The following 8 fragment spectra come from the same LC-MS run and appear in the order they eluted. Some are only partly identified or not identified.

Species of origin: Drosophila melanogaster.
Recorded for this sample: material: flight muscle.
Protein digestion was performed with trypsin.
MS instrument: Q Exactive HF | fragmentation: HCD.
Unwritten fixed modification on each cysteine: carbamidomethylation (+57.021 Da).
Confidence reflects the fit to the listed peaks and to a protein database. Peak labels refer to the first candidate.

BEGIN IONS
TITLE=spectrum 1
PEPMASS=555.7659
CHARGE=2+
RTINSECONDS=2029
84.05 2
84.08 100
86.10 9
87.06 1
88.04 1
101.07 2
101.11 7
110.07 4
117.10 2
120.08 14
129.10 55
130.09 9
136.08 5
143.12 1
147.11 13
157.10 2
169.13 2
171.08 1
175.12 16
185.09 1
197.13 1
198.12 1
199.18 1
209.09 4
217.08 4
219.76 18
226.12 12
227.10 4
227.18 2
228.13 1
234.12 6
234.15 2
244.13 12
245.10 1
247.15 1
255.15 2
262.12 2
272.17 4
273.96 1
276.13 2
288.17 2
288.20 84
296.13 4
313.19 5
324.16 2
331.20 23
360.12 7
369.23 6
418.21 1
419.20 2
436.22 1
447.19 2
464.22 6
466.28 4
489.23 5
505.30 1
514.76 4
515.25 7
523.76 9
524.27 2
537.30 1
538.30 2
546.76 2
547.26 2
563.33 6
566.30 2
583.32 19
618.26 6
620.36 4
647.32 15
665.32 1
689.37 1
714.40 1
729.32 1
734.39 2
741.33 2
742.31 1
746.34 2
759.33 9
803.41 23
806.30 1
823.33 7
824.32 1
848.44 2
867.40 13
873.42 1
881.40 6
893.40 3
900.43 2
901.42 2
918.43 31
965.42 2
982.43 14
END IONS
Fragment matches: 147.11 = y1+ | 867.40 = y7+ | 982.43 = y8+ | 244.13 = b2+ | 129.10 = y1-H2O+ | 130.09 = y1-NH3+ | 803.41 = y7-CH4SO+ | 918.43 = y8-CH4SO+ | 226.12 = b2-H2O+ | 227.10 = b2-NH3+ | 101.11 = a1+ | 523.76 = parent-CH4SO++ | 546.76 = parent-H2O++ | 84.05 = imm Q-NH3 | 84.08 = imm K-NH3 | 88.04 = imm D | 101.07 = imm Q | 547.26 = parent-H2O++ isotope
Best hit: KDRM(+15.99)DSSQK (prob. 55%)
Neutral mass: 1109.517 Da
Probably mixed in: NFNNGPPPPR, 2+, precursor 555.28. Ions: 175.12 = y1+ | 262.12 = b2+ | 272.17 = y2+ | 369.23 = y3+ | 466.28 = y4+ | 563.33 = y5+ | 620.36 = y6+ | 734.39 = y7+ | 741.33 = b7+

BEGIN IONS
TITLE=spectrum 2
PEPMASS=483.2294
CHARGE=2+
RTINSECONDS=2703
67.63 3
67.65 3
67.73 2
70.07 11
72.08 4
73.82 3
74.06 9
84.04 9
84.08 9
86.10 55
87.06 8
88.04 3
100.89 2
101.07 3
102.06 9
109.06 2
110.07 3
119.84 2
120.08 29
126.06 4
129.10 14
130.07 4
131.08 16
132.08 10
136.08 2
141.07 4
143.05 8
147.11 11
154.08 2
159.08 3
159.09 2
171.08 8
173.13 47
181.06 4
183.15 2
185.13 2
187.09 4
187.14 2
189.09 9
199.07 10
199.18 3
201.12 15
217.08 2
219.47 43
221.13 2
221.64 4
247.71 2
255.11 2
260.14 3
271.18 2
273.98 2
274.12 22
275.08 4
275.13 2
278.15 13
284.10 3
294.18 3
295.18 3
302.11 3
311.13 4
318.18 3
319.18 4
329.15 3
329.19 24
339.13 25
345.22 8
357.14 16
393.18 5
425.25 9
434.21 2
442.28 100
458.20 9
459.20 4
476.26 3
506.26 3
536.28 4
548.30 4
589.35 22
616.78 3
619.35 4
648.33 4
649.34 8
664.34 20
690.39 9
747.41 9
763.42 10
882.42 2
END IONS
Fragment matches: 147.11 = y1+ | 294.18 = y2+ | 536.28 = y5+ | 664.34 = y7+ | 302.11 = b2+ | 129.10 = y1-H2O+ | 284.10 = b2-H2O+ | 88.04 = a1+ | 274.12 = a2+ | 84.04 = imm Q-NH3 | 84.08 = imm K-NH3 | 101.07 = imm Q | 120.08 = imm F | 159.09 = imm W
Best hit: DWGAGGQFK (prob. 30%)
Neutral mass: 964.444 Da

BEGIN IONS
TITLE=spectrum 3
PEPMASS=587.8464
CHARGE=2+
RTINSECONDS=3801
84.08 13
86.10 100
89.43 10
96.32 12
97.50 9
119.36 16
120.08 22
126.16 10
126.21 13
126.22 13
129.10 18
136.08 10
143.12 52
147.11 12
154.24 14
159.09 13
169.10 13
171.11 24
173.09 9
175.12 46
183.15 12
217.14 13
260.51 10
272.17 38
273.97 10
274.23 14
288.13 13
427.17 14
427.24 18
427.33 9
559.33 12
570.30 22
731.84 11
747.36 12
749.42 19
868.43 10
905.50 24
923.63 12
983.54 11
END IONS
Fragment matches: no ion series assigned
Best hit: not identified
Neutral mass: 1173.678 Da

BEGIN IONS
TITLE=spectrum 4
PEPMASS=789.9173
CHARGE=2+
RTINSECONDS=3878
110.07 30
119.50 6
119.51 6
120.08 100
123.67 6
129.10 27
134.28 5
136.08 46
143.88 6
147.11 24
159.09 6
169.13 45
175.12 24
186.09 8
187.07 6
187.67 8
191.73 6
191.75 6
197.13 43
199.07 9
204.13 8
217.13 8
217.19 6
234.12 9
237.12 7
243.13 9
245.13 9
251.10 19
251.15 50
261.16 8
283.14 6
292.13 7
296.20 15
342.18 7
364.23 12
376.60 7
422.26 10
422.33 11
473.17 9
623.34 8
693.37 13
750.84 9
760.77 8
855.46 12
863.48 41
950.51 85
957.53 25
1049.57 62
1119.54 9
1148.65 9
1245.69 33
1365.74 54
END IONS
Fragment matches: 175.12 = y1+ | 693.37 = y6+ | 863.48 = y8+ | 950.51 = y9+ | 1049.57 = y10+ | 1148.65 = y11+ | 1245.69 = y12+ | 623.34 = y12++ | 187.07 = b2+ | 169.13 = internal PV-CO | 186.09 = internal QG | 197.13 = internal PV | 217.13 = internal FP-CO | 245.13 = internal FP | 296.20 = internal PVV | 120.08 = imm F | 136.08 = imm Y
Best hit: GEFPVVSGLAQGYVR (prob. 99%)
Matched intensity: 56%; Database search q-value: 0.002; Neutral mass: 1577.820 Da; Order not shown by the fragments: G1-E2, G8-L9, A10-V14

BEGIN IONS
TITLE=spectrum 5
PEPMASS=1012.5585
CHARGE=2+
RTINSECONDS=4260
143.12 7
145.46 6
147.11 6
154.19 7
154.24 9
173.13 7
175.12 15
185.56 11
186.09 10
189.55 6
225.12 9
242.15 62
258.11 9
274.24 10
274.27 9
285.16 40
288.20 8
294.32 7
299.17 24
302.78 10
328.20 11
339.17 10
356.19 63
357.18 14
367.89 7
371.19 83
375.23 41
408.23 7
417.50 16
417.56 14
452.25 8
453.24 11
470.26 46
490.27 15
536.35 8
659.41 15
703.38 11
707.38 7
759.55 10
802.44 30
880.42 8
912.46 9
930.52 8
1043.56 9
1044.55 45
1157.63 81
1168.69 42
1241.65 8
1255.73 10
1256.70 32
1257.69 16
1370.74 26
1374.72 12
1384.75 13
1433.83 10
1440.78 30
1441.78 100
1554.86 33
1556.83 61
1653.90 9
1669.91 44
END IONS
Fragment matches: no ion series assigned
Best hit: unidentified
Neutral mass: 2023.102 Da
A peptide near this m/z would explain some peaks: IQEVIGQVLNQVNVNSLR, 2+, precursor 1012.07. Ions: 175.12 = y1+ | 242.15 = b2+ | 288.20 = y2+ | 371.19 = b3+ | 375.23 = y3+ | 470.26 = b4+ | 1043.56 = y9+ | 1440.78 = y13+

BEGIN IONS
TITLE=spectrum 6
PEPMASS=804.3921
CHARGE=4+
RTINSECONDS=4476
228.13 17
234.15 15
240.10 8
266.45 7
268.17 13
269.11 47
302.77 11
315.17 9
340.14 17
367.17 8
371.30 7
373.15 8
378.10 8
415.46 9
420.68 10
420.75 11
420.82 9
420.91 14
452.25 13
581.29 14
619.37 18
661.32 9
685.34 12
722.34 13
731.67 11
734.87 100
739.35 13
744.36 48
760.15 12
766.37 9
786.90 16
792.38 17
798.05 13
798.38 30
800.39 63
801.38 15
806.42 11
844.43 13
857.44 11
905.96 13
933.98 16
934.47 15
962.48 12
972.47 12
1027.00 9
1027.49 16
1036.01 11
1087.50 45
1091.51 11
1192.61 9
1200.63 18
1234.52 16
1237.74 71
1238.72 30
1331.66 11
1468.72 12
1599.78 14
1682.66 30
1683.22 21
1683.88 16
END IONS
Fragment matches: no ion series assigned
Best hit: no peptide assigned
Neutral mass: 3213.539 Da

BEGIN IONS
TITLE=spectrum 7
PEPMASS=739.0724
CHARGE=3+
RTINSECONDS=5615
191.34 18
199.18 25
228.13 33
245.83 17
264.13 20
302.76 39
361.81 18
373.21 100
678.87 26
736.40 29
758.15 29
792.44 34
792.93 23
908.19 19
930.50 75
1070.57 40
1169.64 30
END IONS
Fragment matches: 373.21 = y3+ | 1070.57 = y9+ | 1169.64 = y10+ | 930.50 = y16++ | 228.13 = b3+
Best hit: AGVQYIIDSVVEALLRDPEK (prob. 90%)
Matched intensity: 48%; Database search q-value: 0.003; Neutral mass: 2214.195 Da; Order not shown by the fragments: A1-V3, Y5-V10, E12-D17, P18-K20

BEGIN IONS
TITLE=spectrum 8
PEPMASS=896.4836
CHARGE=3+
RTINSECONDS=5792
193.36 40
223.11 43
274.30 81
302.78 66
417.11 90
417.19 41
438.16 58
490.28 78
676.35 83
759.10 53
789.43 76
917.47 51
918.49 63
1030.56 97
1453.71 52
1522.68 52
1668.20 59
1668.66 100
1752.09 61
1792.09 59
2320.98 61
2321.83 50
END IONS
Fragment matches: 490.28 = y4+ | 676.35 = y6+ | 789.43 = y7+ | 917.47 = y8+ | 1030.56 = y9+
Best hit: VIQLFEQHSALDYIIQLADMAIR (prob. 60%)
Neutral mass: 2686.429 Da